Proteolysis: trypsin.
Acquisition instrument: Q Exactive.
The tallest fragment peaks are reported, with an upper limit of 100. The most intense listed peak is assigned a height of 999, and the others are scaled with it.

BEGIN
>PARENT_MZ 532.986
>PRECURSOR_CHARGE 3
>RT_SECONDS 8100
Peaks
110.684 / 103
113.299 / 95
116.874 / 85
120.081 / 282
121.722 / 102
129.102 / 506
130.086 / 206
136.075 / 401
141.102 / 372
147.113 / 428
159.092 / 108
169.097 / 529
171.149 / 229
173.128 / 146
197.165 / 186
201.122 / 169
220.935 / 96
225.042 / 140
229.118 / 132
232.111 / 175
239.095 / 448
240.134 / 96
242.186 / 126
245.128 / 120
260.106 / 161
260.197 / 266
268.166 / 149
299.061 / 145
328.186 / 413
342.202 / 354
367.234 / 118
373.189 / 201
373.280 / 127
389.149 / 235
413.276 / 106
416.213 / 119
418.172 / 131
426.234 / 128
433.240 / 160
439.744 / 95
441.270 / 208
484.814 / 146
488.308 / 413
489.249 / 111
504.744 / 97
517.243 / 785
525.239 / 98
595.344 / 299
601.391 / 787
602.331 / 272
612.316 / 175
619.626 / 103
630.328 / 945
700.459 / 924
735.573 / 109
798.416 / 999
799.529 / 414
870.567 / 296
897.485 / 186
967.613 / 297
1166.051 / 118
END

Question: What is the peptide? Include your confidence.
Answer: KEC[Carbamidomethyl]VLPAVVLDLLK [confident, 99%]

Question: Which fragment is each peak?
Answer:
m/z 129.102: y1-H2O
m/z 130.086: y1-NH3
m/z 141.102: PA-CO internal
m/z 147.113: y1
m/z 169.097: PA internal
m/z 201.122: LD-CO internal
m/z 229.118: LD internal
m/z 232.111: C[Carbamidomethyl]V-CO internal
m/z 240.134: b2-H2O
m/z 242.186: y2-H2O
m/z 260.106: C[Carbamidomethyl]V internal
m/z 260.197: y2
m/z 268.166: PAV internal
m/z 328.186: VLD internal
m/z 342.202: LDL internal
m/z 367.234: PAVV internal
m/z 373.189: C[Carbamidomethyl]VL internal
m/z 373.280: y3
m/z 389.149: EC[Carbamidomethyl]V internal
m/z 418.172: b3
m/z 441.270: VLDL internal
m/z 488.308: y4
m/z 489.249: a4
m/z 517.243: b4
m/z 595.344: PAVVLD internal
m/z 601.391: y5
m/z 602.331: a5
m/z 612.316: b5-H2O
m/z 630.328: b5
m/z 700.459: y6
m/z 798.416: b7
m/z 799.529: y7
m/z 870.567: y8
m/z 897.485: b8
m/z 967.613: y9

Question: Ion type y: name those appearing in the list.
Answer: y1, y2, y3, y4, y5, y6, y7, y8 and y9.

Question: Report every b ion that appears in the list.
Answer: b3, b4, b5, b7 and b8.

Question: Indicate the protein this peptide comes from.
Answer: Myb-binding protein 1A (mybbp1a, A0A8C4F7H1), residues 258 to 271.

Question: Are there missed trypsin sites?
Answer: 1 left uncut: after K1.